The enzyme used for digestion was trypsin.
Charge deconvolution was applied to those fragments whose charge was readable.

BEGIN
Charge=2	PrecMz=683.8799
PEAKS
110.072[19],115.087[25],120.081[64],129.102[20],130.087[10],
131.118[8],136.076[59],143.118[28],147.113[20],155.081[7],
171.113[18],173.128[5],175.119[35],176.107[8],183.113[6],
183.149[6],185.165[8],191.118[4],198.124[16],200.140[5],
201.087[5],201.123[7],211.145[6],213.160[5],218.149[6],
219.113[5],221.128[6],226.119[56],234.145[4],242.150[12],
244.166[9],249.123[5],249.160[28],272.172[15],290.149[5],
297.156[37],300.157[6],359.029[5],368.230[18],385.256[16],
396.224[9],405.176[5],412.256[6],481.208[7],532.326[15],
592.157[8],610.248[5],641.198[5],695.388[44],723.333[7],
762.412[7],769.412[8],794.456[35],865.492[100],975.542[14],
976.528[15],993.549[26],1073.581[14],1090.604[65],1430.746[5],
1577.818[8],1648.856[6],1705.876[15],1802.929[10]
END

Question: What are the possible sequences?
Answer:
* LYPQAVYFPIR (confidence 0.99)

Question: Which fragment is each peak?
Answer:
- y(1) +R, 175.119
- y(3) +PI, 385.256
- y(4) +F, 532.326
- y(5) +Y, 695.388
- y(6) +V, 794.456
- y(7) +A, 865.492
- y(8) +Q, 993.549
- y(9) +P, 1090.604
- y(3)-NH3, 368.230
- y(8)-NH3, 976.528
- y(9)-NH3, 1073.581
- a(2), 249.160
- int. AV-CO, 143.118
- int. AV, 171.113
- int. PI-CO, 183.149
- int. PQ-CO, 198.124
- int. PI, 211.145
- int. PQ, 226.119
- int. PQA, 297.156
- int. PQAV, 396.224
- Imm-F, 120.081
- Imm-Y, 136.076

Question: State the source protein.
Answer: Transcription-associated protein 1 isoform X1 (LOC118273040, A0A9R0DUG2, Spodoptera frugiperda), residues 3253 to 3263 (not unique: other genes encoding it, 2).

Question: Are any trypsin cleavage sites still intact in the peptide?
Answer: There are none.